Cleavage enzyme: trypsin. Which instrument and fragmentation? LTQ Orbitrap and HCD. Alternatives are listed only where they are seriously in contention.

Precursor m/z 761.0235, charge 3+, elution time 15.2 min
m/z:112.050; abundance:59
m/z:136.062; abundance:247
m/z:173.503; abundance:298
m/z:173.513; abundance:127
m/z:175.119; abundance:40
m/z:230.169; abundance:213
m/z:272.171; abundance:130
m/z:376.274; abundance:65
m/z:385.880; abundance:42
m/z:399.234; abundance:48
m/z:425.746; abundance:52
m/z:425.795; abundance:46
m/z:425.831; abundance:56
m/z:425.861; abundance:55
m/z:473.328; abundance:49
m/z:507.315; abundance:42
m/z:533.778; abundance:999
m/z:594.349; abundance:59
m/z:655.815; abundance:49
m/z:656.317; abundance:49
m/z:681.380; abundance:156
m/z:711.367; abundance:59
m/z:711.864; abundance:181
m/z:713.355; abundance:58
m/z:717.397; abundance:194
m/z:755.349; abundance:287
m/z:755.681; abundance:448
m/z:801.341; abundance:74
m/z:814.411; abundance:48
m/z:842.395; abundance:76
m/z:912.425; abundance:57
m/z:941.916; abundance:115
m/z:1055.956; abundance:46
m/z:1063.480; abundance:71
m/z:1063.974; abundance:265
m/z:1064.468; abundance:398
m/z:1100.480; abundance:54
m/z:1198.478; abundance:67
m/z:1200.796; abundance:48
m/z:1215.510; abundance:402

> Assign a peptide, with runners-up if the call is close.
RLEGQEEEEDNRDSSMK[TMT6plex]
ID confidence: 99%

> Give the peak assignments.
230.169 whole tag, 376.274 y1, 399.234 b3, 507.315 y2, 533.778 y7 2+, 594.349 y3, 655.815 y9 2+, 656.317 y9 2+ isotope, 681.380 y4, 713.355 b6, 755.349 prec-NH3 3+, 755.681 prec-NH3 3+ isotope, 842.395 b7, 941.916 y14 2+, 1100.480 b9, 1198.478 b10-NH3, 1215.510 b10

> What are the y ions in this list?
y1, y2, y3, y4, y7, y9 and y14.

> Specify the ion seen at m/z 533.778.
m/z 533.778 = y7 2+; the last 7 residues (NRDSSMK), charge 2+.

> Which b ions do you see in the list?
b3, b6, b7, b9 and b10.

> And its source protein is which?
Chromogranin-A (CHGA, P10645), residues 357 to 373.